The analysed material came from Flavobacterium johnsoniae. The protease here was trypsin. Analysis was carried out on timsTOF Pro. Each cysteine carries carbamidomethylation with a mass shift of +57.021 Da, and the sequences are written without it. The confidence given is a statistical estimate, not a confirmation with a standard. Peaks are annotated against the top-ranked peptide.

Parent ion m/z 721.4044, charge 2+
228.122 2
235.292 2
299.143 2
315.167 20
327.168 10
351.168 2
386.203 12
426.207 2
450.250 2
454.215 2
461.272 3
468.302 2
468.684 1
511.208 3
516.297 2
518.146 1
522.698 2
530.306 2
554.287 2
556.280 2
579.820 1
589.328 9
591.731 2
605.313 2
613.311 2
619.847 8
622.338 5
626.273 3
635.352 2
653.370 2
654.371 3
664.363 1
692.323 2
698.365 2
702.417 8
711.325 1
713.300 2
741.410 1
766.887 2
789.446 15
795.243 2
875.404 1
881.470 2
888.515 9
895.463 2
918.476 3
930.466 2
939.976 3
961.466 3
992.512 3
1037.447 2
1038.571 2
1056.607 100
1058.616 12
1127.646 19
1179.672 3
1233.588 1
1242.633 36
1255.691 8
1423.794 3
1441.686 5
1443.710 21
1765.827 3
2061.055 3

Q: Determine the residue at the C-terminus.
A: Residue: lysine (K).

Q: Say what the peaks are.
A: y4 at 461.27, y5 at 589.33, y6 at 702.42, y7 at 789.45, y8 at 888.52, y10 at 1056.61, y11 at 1127.65, y12 at 1255.69, b3 at 315.17, b4 at 386.20, b6 at 554.29, b7 at 653.37, y12-NH3++ at 619.85, b7-H2O at 635.35

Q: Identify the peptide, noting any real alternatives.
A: SVQAPAVSIQNTVK [secure]

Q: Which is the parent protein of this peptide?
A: S1 motif domain-containing protein (SAMN05444388_101924, A0A1M5HMM2), residues 10 to 23.

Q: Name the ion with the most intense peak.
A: Identity of m/z 1056.607: y10 - the last 10 residues (PAVSIQNTVK), charge 1+.

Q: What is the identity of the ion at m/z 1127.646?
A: The peak at m/z 1127.646 is the ion y11, which here means the last 11 residues (APAVSIQNTVK), charge 1+.